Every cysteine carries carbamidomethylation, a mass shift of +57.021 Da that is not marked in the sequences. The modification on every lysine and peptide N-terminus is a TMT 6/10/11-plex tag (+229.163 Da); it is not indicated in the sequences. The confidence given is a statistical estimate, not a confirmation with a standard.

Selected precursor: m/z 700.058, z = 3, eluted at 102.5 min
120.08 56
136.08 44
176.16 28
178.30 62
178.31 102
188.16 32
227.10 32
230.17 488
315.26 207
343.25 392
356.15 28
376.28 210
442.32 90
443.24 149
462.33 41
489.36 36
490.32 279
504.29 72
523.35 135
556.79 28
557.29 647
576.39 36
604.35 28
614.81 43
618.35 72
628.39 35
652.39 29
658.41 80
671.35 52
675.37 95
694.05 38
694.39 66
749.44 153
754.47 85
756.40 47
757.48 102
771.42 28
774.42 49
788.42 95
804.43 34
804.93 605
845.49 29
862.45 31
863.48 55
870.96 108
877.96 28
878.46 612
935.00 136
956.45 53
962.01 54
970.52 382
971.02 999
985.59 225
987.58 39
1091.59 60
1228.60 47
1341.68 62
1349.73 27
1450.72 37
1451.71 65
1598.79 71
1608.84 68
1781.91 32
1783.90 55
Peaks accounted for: 376.28: y1 +K, 523.35: y2 +F, 652.39: y3 +E, 749.44: y4 +P, 863.48: y5 +N, 557.29: y7^2 +VE[+21.9819], 1228.60: y8 +D, 614.81: y8^2, 1341.68: y9 +L, 671.35: y9^2, 756.40: y11^2 +AV, 1608.84: y12 +P, 804.93: y12^2, 878.46: y13^2 +F, 343.25: b1 +I, 490.32: b2 +F, 658.41: b4 +PA, 757.48: b5 +V, 985.59: b7 +LD, 1349.73: b10 +VE[+21.9819]N, 315.26: a1, 462.33: a2, 694.05: prec-H2O^3, 694.39: prec-NH3^3, 227.10: internal-PE, 120.08: F immonium, 230.17: tag ion
Proposed sequence: IFPAVLDVENPEFK, carrying a sodium ion in place of a proton (+21.982 Da) at an undetermined site
Confidence in the match: fairly confident
Competing matches: none
Protein: Magnesium-protoporphyrin IX monomethyl ester [oxidative] cyclase, chloroplastic (CRD1, Q9M591)
Neutral mass: 2097.152 Da

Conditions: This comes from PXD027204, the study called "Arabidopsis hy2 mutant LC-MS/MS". Taxonomy: Arabidopsis thaliana. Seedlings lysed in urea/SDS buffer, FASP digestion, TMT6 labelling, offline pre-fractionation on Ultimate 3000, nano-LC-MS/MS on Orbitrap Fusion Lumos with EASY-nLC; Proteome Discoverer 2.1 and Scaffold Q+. The sample: strain: Col-4; material: seedlings; genotype: wild type; medium: half-strength Murashige and Skoog, 1% sucrose, agar; fraction: 5. Protease: trypsin. MS2 spectra: HCD, acquired on Orbitrap Fusion Lumos.